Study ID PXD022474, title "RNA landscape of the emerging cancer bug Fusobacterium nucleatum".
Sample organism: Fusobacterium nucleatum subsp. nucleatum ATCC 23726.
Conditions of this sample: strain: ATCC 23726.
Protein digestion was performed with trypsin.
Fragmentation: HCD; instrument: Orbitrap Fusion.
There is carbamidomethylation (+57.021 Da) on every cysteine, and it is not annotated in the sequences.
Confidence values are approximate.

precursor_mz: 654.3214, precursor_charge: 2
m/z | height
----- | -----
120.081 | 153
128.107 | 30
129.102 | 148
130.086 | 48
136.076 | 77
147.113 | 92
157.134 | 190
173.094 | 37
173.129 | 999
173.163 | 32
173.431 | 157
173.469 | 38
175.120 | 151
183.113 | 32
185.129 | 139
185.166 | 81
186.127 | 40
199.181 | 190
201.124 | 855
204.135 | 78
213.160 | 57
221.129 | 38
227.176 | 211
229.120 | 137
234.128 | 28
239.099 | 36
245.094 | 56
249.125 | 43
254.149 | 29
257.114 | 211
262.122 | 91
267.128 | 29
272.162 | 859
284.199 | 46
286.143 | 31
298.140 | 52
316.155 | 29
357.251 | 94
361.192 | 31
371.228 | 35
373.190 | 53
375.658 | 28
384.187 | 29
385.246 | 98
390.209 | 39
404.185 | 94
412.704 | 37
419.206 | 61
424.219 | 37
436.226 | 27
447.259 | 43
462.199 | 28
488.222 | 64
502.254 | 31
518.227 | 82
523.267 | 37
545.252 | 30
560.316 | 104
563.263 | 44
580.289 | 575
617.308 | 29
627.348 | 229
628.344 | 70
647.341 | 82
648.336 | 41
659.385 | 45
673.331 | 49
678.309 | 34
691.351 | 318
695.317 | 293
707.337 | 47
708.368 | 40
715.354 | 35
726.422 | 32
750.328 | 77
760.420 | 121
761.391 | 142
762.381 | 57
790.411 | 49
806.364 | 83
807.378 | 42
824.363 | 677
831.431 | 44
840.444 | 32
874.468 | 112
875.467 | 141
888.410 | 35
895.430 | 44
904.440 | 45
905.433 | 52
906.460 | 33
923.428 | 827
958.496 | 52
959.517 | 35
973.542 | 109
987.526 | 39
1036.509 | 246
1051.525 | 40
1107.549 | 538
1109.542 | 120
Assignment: [+42.0106]-VDFNVPM[+15.9949]KDGK (prob. 40%)
Observed mass: 1306.628 Da
Fragment matches: 120.081: imm(F), 129.102: y1-18, 130.086: y1-17, 147.113: y1, 204.135: y2, 229.120: a2, 239.099: b2-18, 257.114: b2, 404.185: b3, 447.259: y4, 518.227: b4, 627.348: y6-64, 673.331: y6-18, 691.351: y6, 726.422: y7-64, 790.411: y7, 987.526: y9-64, 1051.525: y9